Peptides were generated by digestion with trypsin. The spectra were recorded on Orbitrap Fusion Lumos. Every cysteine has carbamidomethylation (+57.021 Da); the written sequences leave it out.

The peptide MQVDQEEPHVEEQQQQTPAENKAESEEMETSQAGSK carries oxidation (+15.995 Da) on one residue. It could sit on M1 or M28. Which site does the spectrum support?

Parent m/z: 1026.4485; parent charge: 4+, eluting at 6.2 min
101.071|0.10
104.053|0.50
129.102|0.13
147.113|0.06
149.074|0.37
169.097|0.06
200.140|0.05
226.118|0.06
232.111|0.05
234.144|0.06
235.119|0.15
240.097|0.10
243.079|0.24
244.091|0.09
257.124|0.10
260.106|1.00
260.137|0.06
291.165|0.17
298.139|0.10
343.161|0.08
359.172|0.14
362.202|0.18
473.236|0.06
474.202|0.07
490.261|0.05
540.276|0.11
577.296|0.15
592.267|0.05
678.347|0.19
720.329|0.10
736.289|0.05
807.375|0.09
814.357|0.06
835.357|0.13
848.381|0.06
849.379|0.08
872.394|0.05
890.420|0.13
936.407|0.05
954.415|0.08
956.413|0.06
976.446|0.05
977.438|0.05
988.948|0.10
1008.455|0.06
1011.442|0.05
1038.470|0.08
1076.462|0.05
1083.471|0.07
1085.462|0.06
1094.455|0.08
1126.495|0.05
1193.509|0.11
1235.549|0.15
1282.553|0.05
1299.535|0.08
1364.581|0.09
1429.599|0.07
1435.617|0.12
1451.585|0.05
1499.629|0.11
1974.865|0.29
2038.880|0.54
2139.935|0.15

Modified at M28: MQVDQEEPHVEEQQQQTPAENKAESEEM[Oxidation]ETSQAGSK. M28, not M1, is consistent with b(2) at 260.106, y(19) at 2038.880 and y(20) at 2139.935.

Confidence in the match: 0.99
Matched peaks:
| m/z | ion |
|---|---|
| 101.071 | immonium Q |
| 104.053 | immonium M |
| 129.102 | y(1)-H2O |
| 147.113 | y(1) |
| 169.097 | int. PA |
| 200.140 | int. KA |
| 232.111 | a(2) |
| 234.144 | y(2) |
| 235.119 | int. PH |
| 243.079 | b(2)-NH3 |
| 244.091 | int. DQ |
| 257.124 | int. QQ |
| 260.106 | b(2) |
| 291.165 | y(3) |
| 298.139 | int. PAE |
| 343.161 | int. QVD |
| 359.172 | b(3) |
| 362.202 | y(4) |
| 473.236 | y(5)-NH3 |
| 474.202 | b(4) |
| 490.261 | y(5) |
| 540.276 | int. PAENK |
| 577.296 | y(6) |
| 678.347 | y(7) |
| 720.329 | int. PHVEEQ |
| 807.375 | y(8) |
| 814.357 | y(15)++ |
| 890.420 | y(9)-CH4SO |
| 936.407 | y(9)-H2O |
| 954.415 | y(9) |
| 1011.442 | y(19)-NH3++ |
| 1076.462 | b(9)-H2O |
| 1083.471 | y(10) |
| 1094.455 | b(9) |
| 1193.509 | b(10) |
| 1299.535 | y(12) |
| 1364.581 | y(13)-CH4SO |
| 1435.617 | y(14)-CH4SO |
| 1451.585 | b(12) |
| 1499.629 | y(14) |
| 2038.880 | y(19) |
| 2139.935 | y(20) |